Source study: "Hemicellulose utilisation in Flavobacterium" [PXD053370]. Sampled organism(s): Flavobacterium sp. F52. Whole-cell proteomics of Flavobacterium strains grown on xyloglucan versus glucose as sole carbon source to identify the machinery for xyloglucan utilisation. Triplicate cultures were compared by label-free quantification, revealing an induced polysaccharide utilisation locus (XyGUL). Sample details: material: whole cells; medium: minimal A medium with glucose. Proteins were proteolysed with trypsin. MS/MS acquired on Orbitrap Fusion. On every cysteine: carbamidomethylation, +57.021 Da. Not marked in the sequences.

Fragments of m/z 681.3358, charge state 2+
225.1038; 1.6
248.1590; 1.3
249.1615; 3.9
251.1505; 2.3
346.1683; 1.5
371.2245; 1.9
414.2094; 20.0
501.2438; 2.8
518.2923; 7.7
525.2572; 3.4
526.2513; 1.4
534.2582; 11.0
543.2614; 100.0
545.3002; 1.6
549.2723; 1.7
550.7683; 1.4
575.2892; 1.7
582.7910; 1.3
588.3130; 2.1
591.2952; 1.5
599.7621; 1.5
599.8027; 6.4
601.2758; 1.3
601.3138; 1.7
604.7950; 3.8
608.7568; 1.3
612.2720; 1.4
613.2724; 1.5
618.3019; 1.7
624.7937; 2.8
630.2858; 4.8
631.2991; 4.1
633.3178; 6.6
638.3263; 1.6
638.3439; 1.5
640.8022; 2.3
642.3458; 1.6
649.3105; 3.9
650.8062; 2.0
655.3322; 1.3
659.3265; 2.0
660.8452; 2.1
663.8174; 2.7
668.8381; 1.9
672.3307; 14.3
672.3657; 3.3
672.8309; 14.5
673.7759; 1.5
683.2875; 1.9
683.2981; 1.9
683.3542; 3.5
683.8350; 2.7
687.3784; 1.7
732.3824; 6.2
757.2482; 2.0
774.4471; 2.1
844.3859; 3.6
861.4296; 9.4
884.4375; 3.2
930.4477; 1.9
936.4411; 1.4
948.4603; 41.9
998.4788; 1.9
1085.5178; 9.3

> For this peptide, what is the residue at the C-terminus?
Arginine, written R.

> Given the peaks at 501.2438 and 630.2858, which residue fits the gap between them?
The residue matching the gap of 129.0420 is glutamate (E), residue mass 129.0426.

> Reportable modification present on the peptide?
Negative.

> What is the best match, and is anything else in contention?
#1 YIHSEVDTLER | 99%

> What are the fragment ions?
518.29 -> y4, 633.32 -> y5, 732.38 -> y6, 861.43 -> y7, 948.46 -> y8, 1085.52 -> y9, 543.26 -> y9^2, 599.80 -> y10^2, 414.21 -> b3, 501.24 -> b4, 630.29 -> b5, 844.39 -> b7, 930.45 -> y8-H2O, 534.26 -> y9-H2O^2, 591.30 -> y10-NH3^2, 612.27 -> b5-H2O, 249.16 -> a2, 672.33 -> prec-H2O^2, 672.83 -> prec-NH3^2, 251.15 -> internal-IH

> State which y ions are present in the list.
y4, y5, y6, y7, y8, y9 and y10.

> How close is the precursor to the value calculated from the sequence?
The m/z should be 681.3384 in theory, so the error is -3.9 ppm.